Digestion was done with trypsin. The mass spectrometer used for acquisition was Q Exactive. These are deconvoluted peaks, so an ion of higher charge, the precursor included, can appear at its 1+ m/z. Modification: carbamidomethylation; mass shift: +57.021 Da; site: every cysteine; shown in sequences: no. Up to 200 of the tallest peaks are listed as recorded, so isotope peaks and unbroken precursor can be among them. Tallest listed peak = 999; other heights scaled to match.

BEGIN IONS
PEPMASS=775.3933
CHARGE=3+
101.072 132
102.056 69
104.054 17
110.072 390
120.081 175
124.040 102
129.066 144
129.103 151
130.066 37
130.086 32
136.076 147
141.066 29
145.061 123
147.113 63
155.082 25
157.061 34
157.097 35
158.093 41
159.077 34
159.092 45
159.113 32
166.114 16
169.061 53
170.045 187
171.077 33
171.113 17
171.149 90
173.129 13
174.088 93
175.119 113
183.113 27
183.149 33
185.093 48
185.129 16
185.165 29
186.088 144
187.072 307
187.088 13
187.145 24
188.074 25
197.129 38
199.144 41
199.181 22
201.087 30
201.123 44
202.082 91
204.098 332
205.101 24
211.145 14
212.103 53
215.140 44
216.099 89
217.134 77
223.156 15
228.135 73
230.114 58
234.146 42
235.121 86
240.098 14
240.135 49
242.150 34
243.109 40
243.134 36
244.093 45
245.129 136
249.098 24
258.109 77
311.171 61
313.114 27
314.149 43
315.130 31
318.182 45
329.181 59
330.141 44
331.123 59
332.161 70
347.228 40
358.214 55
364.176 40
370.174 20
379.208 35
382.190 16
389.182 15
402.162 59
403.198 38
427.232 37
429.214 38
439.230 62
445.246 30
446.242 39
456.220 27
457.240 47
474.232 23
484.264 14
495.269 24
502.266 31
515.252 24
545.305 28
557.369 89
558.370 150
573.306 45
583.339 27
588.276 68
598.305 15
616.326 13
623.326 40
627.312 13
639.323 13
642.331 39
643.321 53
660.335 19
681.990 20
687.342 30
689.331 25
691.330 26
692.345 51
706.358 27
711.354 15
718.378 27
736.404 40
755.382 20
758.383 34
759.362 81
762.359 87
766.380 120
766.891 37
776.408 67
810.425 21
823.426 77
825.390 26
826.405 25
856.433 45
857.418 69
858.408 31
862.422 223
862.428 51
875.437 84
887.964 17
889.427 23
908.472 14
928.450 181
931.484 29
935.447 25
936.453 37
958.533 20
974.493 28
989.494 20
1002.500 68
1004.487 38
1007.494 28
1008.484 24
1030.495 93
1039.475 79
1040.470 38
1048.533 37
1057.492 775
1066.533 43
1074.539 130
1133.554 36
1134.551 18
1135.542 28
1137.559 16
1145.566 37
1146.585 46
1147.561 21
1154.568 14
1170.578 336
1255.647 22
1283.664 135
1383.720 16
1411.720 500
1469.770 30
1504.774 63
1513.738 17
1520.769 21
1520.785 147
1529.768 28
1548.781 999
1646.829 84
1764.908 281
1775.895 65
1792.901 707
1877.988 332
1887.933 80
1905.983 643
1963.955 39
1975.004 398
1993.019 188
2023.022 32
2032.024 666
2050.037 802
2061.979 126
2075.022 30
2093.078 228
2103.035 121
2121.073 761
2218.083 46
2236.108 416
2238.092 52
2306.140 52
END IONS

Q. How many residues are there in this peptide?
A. 22 residues long.

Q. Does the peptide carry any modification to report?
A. None.

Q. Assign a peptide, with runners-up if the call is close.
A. NSTERPTAAELLQHPFLSGANA [secure]

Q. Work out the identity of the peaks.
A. 204.098 y2, 332.161 y4, 202.082 b2, 588.276 b5, 857.418 b8, 429.214 b8 2+, 928.450 b9, 1057.492 b10, 1170.578 b11, 1283.664 b12, 642.331 b12 2+, 1411.720 b13, 706.358 b13 2+, 1548.781 b14, 823.426 b15 2+, 1792.901 b16, 1905.983 b17, 1993.019 b18, 2050.037 b19, 2121.073 b20, 186.088 y2-H2O, 187.072 y2-NH3, 258.109 y3-NH3, 314.149 y4-H2O, 315.130 y4-NH3, 402.162 y5-NH3, 515.252 y6-NH3, 758.383 y8-H2O, 759.362 y8-NH3, 1520.785 y15-H2O, 456.220 b9-NH3 2+, 1039.475 b10-H2O, 766.380 b14-NH3 2+, 1975.004 b18-H2O, 2032.024 b19-H2O, 2218.083 b21-NH3, 174.088 a2, 1383.720 a13, 1764.908 a16, 1877.988 a17, 2093.078 a20, 129.066 internal-GA, 145.061 internal-SG, 173.129 internal-LS-CO, 183.113 internal-LS-H2O, 201.087 internal-AE, 201.123 internal-LS, 215.140 internal-EL-CO, 216.099 internal-SGA, 217.134 internal-PF-CO, 235.121 internal-HP, 242.150 internal-LQ, 243.109 internal-GAN, 243.134 internal-EL, 245.129 internal-PF, 329.181 internal-LSGA, 330.141 internal-SGAN, 358.214 internal-PFL, 379.208 internal-LQH, 382.190 internal-HPF, 445.246 internal-PFLS, 474.232 internal-STER, 495.269 internal-HPFL, 502.266 internal-PFLSG, 573.306 internal-PFLSGA, 101.072 imm. Q, 102.056 imm. E, 110.072 imm. H, 120.081 imm. F, 188.074 y2-NH3 isotope, 205.101 y2 isotope, 1040.470 b10-H2O isotope

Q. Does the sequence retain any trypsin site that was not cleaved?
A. No, none.

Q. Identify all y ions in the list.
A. y2 and y4.